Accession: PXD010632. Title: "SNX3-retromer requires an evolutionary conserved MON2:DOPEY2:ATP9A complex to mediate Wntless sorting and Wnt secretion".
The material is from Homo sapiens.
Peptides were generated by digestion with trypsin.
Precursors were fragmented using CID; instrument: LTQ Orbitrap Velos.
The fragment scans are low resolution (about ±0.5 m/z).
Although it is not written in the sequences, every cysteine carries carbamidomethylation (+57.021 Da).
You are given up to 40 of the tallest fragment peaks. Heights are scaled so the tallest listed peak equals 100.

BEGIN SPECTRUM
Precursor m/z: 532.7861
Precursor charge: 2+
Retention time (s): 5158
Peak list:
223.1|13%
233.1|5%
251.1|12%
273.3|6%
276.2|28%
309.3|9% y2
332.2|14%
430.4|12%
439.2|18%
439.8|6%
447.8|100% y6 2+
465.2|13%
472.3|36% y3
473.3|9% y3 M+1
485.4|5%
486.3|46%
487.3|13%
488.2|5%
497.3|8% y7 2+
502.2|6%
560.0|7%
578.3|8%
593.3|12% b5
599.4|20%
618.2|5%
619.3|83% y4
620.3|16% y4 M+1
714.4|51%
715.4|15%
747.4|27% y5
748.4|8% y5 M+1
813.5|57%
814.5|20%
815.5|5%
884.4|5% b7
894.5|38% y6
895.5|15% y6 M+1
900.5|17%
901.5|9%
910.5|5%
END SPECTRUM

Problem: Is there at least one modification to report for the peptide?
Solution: Yes, it carries a heavy SILAC label on R8.

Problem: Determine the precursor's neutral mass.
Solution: 1063.558 Da, obtained as 2 × (m/z − 1.00728).

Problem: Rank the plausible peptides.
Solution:
1. AVFQFYQR[+6.0201] (99%)

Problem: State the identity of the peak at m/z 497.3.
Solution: At m/z 497.3: y7 2+, corresponding to the last 7 residues (VFQFYQR), charge 2+.

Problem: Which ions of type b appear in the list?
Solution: b5 and b7.

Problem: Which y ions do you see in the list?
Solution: y2, y3, y4, y5, y6 and y7.

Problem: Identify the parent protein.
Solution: Dual specificity protein phosphatase 23 (DUSP23, Q9BVJ7), residues 141 to 148.